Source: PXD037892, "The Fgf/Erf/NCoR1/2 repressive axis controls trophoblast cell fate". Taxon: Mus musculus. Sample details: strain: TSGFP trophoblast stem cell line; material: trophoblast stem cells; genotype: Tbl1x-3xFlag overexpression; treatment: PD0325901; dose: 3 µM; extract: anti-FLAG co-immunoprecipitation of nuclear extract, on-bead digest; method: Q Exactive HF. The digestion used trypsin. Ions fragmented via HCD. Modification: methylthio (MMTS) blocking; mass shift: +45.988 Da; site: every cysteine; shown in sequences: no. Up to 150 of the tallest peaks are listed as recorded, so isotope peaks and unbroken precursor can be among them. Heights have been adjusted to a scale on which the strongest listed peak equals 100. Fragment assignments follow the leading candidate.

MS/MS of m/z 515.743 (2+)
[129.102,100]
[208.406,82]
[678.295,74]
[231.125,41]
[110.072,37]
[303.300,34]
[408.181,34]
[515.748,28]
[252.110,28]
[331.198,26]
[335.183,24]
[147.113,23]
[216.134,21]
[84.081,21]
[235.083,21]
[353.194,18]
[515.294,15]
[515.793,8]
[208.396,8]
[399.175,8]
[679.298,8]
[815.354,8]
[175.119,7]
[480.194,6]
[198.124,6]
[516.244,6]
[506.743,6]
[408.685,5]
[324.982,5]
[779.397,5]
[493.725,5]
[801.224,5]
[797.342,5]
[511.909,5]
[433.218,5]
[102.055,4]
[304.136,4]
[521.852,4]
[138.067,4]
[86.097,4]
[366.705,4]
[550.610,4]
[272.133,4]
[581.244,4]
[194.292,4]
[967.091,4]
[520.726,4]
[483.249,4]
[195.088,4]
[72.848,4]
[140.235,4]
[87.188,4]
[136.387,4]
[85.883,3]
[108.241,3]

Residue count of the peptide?
9 residues in total.

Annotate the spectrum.
147.113 y1; 331.198 y3; 480.194 y4; 581.244 y5; 678.295 y6; 815.354 y7; 408.181 y7 2+; 216.134 b2; 353.194 b3; 797.342 b7; 399.175 b7 2+; 129.102 y1-H2O; 198.124 b2-H2O; 335.183 b3-H2O; 433.218 b4-NH3; 506.743 parent-H2O 2+; 515.748 parent 2+; 84.081 imm. K-NH3; 110.072 imm. H; 408.685 y7 2+ isotope; 679.298 y6 isotope

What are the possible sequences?
1) SKHPTCPSK - high, 99%

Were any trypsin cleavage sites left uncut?
1, namely after K2.

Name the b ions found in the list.
b2, b3 and b7.

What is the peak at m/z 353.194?
The ion b3 gives the peak at m/z 353.194; it corresponds to the first 3 residues (SKH), charge 1+.